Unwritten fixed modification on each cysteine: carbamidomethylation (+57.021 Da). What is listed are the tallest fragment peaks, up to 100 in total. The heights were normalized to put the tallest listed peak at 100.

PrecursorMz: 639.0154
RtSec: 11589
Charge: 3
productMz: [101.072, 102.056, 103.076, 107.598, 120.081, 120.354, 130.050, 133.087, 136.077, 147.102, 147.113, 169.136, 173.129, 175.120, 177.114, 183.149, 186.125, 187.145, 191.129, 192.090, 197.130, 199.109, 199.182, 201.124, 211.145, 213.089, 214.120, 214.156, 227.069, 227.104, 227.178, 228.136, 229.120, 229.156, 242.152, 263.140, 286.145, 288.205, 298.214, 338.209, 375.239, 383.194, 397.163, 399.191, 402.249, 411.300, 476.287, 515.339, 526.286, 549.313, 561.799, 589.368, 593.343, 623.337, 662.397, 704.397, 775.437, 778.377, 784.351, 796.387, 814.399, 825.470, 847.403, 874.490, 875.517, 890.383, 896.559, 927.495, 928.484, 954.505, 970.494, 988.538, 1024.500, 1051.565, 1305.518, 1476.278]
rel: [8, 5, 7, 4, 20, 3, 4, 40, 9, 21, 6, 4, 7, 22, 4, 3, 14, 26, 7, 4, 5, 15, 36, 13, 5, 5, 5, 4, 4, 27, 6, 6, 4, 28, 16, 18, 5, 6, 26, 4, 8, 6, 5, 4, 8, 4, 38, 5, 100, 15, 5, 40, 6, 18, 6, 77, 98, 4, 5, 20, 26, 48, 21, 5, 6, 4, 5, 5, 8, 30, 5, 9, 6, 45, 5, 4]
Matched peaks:
175.120	y1
288.205	y2
375.239	y3
476.287	y4
589.368	y5
704.397	y6
775.437	y7
874.490	y8
988.538	y9
242.152	b2
814.399	b7
927.495	b8
338.209	b3-NH3
796.387	b7-H2O
1024.500	b9-NH3
101.072	a1
214.156	a2
102.056	E immonium
Possible identities:
1. QLLQEDSLNVADLTSLR: 0.99
Explained intensity: 34%; Protein's organism: Homo sapiens; Order taken from the database: Q1-L2, L3-S7

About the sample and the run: The origin of the sample is Homo sapiens. Fragmentation was carried out by HCD.